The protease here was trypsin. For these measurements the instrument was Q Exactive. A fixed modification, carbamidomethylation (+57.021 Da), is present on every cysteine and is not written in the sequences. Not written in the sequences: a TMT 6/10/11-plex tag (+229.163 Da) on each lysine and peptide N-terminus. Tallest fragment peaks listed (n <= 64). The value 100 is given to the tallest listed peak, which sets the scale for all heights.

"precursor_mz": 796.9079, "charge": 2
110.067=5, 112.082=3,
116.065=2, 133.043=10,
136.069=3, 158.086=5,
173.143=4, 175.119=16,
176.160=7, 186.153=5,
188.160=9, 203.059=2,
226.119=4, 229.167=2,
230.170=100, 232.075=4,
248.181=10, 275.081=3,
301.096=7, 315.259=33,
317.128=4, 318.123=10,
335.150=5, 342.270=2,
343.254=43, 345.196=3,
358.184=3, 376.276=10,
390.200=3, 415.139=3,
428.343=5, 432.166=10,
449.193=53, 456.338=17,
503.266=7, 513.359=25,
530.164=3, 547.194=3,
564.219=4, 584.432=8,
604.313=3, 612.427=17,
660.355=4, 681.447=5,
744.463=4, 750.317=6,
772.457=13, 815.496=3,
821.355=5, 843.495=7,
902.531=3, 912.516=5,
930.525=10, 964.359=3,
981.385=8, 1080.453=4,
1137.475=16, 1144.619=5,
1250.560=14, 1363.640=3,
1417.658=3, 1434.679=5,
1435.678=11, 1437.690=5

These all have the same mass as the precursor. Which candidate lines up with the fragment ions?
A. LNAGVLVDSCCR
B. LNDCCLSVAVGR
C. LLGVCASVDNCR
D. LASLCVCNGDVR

Answer: C
Per candidate, the matched b and y ions number 4 for A, 3 for B, 18 for C and 3 for D.

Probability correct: 99%
Fragment matches:
* 175.119 = y1
* 335.150 = y2
* 449.193 = y3
* 564.219 = y4
* 750.317 = y6
* 821.355 = y7
* 981.385 = y8
* 1080.453 = y9
* 1137.475 = y10
* 1250.560 = y11
* 343.254 = b1
* 456.338 = b2
* 513.359 = b3
* 612.427 = b4
* 772.457 = b5
* 843.495 = b6
* 930.525 = b7
* 1144.619 = b9
* 318.123 = y2-17
* 432.166 = y3-17
* 547.194 = y4-17
* 964.359 = y8-17
* 912.516 = b7-18
* 315.259 = a1
* 428.343 = a2
* 584.432 = a4
* 744.463 = a5
* 815.496 = a6
* 902.531 = a7
* 232.075 = internal CA
* 275.081 = internal NC
* 317.128 = internal GVC
* 133.043 = immonium C(cam)
* 230.170 = cleaved tag